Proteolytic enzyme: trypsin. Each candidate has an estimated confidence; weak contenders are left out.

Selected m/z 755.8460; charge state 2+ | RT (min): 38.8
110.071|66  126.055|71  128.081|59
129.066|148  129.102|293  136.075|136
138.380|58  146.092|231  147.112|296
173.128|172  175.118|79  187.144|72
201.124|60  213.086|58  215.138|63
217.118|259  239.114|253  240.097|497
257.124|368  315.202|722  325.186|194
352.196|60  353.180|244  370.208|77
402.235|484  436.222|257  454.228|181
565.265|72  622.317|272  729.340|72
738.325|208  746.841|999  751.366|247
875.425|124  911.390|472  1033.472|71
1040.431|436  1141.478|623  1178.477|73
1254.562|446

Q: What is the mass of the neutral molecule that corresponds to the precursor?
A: 1509.677 Da, where the mass equals 2 times (m/z − 1.00728).

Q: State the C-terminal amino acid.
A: Lysine, written K.

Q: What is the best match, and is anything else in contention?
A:
1) QQLTEC(+57.02)EGYSPAK 0.99

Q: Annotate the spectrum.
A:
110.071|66[?]  126.055|71[?]  128.081|59[?]
129.066|148[?]  129.102|293[y1-H2O]  136.075|136[imm. Y]
138.380|58[?]  146.092|231[?]  147.112|296[y1]
173.128|172[?]  175.118|79[?]  187.144|72[int. LT-CO]
201.124|60[y2-NH3]  213.086|58[?]  215.138|63[int. LT]
217.118|259[?]  239.114|253[b2-H2O]  240.097|497[b2-NH3]
257.124|368[b2]  315.202|722[y3]  325.186|194[?]
352.196|60[b3-H2O]  353.180|244[b3-NH3]  370.208|77[b3]
402.235|484[y4]  436.222|257[?]  454.228|181[b4-NH3]
565.265|72[?]  622.317|272[y6]  729.340|72[?]
738.325|208[?]  746.841|999[p-H2O^2]  751.366|247[y7]
875.425|124[?]  911.390|472[y8]  1033.472|71[?]
1040.431|436[y9]  1141.478|623[y10]  1178.477|73[b10-H2O]
1254.562|446[y11]